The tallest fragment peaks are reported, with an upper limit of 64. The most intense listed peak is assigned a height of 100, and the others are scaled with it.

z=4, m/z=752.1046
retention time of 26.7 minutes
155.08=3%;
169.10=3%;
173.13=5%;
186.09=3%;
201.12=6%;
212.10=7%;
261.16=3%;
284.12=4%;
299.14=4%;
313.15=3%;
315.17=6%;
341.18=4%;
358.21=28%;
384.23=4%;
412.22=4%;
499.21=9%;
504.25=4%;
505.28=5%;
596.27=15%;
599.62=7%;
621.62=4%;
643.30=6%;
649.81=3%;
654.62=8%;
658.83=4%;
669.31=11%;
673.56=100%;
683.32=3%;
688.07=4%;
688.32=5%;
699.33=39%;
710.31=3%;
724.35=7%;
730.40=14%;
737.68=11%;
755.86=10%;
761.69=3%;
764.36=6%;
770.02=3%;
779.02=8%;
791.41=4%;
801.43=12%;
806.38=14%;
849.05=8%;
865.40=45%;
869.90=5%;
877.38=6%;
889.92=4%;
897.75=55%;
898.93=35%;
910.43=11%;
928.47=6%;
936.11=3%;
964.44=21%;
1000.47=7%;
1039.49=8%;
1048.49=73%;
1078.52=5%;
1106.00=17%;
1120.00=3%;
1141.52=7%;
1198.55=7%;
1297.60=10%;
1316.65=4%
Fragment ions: 261.16 = y2 | 358.21 = y3 | 505.28 = y4 | 730.40 = y7 | 801.43 = y8 | 1316.65 = y13 | 658.83 = y13^2+ | 755.86 = y15^2+ | 504.25 = y15^3+ | 806.38 = y16^2+ | 898.93 = y18^2+ | 599.62 = y18^3+ | 964.44 = y19^2+ | 643.30 = y19^3+ | 1048.49 = y21^2+ | 699.33 = y21^3+ | 1106.00 = y22^2+ | 737.68 = y22^3+ | 1141.52 = y23^2+ | 1198.55 = y24^2+ | 1297.60 = y26^2+ | 865.40 = y26^3+ | 897.75 = y27^3+ | 201.12 = b2 | 315.17 = b4 | 412.22 = b5 | 910.43 = b10 | 1078.52 = b12 | 341.18 = y3-17 | 649.81 = y13-18^2+ | 889.92 = y18-18^2+ | 1039.49 = y21-18^2+ | 173.13 = a2 | 384.23 = a5 | 155.08 = int. GP | 169.10 = int. PA | 186.09 = int. NA | 212.10 = int. PN | 284.12 = int. ADP | 299.14 = int. SGGP | 313.15 = int. PTN | 499.21 = int. PTNAD | 596.27 = int. PPTNAD
Suggested sequence: ISGGPPTNADPAMGQTGHGTYGHAGPAFPNK, 99%
Formula: C130H193N39O42S
Calculated monoisotopic mass: 3004.3886 Da
Precursor mass error: +0.2 ppm
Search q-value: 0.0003
Precursor neutral mass: 3004.389 Da
Order not shown by the fragments: I1-S2, P6-T7, P11-A12, G14-Q15, G17-H18, G19-H23, G25-A27, N30-K31

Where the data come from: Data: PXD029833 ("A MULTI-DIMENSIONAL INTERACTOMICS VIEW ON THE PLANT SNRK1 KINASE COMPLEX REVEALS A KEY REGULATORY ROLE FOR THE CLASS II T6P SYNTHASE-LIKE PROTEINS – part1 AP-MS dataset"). Taxonomy: Arabidopsis thaliana. Digestion protease: trypsin.